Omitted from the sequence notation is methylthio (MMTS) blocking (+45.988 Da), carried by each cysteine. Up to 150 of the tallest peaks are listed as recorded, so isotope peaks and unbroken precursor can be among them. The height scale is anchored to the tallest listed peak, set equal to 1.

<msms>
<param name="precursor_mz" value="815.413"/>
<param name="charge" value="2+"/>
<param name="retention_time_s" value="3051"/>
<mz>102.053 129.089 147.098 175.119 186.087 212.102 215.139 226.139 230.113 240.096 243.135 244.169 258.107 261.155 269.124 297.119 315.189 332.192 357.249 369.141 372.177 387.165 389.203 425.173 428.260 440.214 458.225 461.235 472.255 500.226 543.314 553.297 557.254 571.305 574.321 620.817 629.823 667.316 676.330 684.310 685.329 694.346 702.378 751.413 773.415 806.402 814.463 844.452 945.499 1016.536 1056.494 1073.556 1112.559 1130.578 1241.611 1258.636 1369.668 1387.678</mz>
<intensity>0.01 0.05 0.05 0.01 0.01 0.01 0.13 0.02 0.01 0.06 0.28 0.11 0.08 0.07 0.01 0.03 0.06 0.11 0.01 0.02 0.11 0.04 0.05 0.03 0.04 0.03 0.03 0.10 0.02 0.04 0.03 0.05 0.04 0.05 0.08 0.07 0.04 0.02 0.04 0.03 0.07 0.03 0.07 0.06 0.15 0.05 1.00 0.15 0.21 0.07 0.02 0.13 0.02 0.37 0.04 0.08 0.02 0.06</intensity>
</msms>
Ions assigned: 261.155 is y2, 332.192 is y3, 461.235 is y4, 574.321 is y5, 702.378 is y6, 773.415 is y7, 844.452 is y8, 945.499 is y9, 1016.536 is y10, 1073.556 is y11, 1130.578 is y12, 1258.636 is y13, 629.823 is y13(2+), 1387.678 is y14, 694.346 is y14(2+), 243.135 is b2, 372.177 is b3, 557.254 is b5, 1056.494 is b11, 1369.668 is b14, 1112.559 is y12-H2O, 1241.611 is y13-NH3, 620.817 is y13-H2O(2+), 215.139 is a2, 806.402 is parent-H2O(2+), 186.087 is internal QG, 212.102 is internal GAT-H2O, 230.113 is internal GAT, 240.096 is internal EQ-H2O, 258.107 is internal EQ
Interpretation: LEEQGGATAAQLEANK
Probability: 90%
Also possible: none close
Modifications: none | Explained intensity: 57% | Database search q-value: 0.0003 | Protein: Myosin-3 (HPBE_LOCUS11362, A0A183FTG3) | Location: 1170-1185 | Residues the ladder does not order: L1-E2, N15-K16

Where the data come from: Material from Heligmosomoides polygyrus bakeri was analysed. Sample conditions: material: excretory-secretory products; time: L4 stage (6 days post infection). Digestion of the proteins employed trypsin. Acquisition was done on LTQ Orbitrap Elite.